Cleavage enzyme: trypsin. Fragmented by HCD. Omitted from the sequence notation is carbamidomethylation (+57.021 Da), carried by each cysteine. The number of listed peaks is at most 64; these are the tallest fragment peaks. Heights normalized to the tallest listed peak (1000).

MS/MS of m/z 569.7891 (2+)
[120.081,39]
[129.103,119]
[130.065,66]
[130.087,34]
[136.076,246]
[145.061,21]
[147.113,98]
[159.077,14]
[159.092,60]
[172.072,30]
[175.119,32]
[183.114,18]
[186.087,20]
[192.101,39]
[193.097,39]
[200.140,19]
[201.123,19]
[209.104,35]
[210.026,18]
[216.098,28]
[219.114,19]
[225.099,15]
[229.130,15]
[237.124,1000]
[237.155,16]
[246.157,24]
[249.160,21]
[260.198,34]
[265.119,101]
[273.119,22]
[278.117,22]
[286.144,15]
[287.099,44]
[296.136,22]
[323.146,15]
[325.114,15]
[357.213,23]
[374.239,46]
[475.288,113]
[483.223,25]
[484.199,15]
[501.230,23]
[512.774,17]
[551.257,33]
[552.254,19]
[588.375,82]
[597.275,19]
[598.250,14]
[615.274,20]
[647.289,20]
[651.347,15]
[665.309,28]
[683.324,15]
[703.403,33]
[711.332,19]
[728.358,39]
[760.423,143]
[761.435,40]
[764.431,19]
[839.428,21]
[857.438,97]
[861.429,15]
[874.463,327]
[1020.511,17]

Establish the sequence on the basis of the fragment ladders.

Precursor: m/z 569.7891; charge: 2+; neutral mass: 1137.564 Da.

y series read C-terminus first; origin at water plus a proton (19.018):
y1 147.113: +128.095 = K
y2 260.198: +113.085 = L/I
y3 374.239: +114.041 = N
y4 475.288: +101.049 = T
y5 588.375: +113.087 = L/I
y6 703.403: +115.028 = D
y7 760.423: +57.020 = G
y8 874.463: +114.040 = N
From the last y ion to the whole peptide (MH+): 264.11 = a mass that would fit T + Y

What the steps support is (264.11 Da)NGDLTNLK; they leave the rest open. L = Leu or Ile.

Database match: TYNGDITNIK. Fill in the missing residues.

The gap of 264.11 is TY, calculated 264.111.
Peptide mass: 1137.567 Da (calculated).

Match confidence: good
Fragment assignments:
* 147.113 = y1+
* 260.198 = y2+
* 374.239 = y3+
* 475.288 = y4+
* 588.375 = y5+
* 703.403 = y6+
* 760.423 = y7+
* 874.463 = y8+
* 265.119 = b2+
* 129.103 = y1-H2O+
* 130.087 = y1-NH3+
* 357.213 = y3-NH3+
* 857.438 = y8-NH3+
* 1020.511 = y9-NH3+
* 237.124 = a2+
* 172.072 = internal-NG
* 216.098 = internal-TN
* 287.099 = internal-NGD
* 136.076 = imm Y